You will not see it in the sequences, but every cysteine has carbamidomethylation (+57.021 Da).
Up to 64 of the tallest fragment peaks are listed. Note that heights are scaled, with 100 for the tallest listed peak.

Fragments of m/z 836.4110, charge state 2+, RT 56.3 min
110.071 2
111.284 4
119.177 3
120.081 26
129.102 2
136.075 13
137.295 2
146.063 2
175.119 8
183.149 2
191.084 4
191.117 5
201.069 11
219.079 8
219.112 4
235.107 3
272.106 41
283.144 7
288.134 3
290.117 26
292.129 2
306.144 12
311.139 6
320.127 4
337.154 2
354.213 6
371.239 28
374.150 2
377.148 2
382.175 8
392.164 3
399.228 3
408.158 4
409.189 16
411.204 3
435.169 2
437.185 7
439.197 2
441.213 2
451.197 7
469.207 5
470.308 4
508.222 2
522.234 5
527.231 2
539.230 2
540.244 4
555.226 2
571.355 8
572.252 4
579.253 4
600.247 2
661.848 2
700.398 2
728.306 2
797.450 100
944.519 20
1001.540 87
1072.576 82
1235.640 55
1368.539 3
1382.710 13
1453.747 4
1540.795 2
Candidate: MSAFYAGFPETVPVR (prob. 0.99)
Calculated mass: 1670.8127 Da
Precursor error: -3.1 ppm
Intensity explained: 89%
Order taken from the database: M1-S2, P13-V14
Matched peaks:
m/z 120.081: imm. F
m/z 136.075: imm. Y
m/z 175.119: y1
m/z 191.084: a2
m/z 191.117: int AF-28
m/z 201.069: b2-18
m/z 219.079: b2
m/z 219.112: int AF
m/z 235.107: int YA
m/z 272.106: b3-18
m/z 283.144: int FY-28
m/z 288.134: int SAF-18
m/z 290.117: b3
m/z 292.129: int YAG
m/z 306.144: int SAF
m/z 311.139: int FY
m/z 354.213: y3-17
m/z 371.239: y3
m/z 382.175: int AFY
m/z 399.228: y7(2+)
m/z 409.189: a4
m/z 437.185: b4
m/z 439.197: int FYAG
m/z 469.207: int SAFY
m/z 470.308: y4
m/z 571.355: y5
m/z 572.252: a5
m/z 600.247: b5
m/z 700.398: y6
m/z 728.306: b7
m/z 797.450: y7
m/z 944.519: y8
m/z 1001.540: y9
m/z 1072.576: y10
m/z 1235.640: y11
m/z 1382.710: y12
m/z 1453.747: y13

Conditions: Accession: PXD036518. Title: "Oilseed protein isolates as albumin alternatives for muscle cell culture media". Conditions of this sample: organism: Brassica napus; material: rapeseed protein isolate; extract: alkaline extraction, acid precipitation, soluble at pH 7.2, ultrafiltration 3 kDa. The proteins had been digested by trypsin. Spectra were acquired by HCD fragmentation; the instrument was Orbitrap Exploris 480.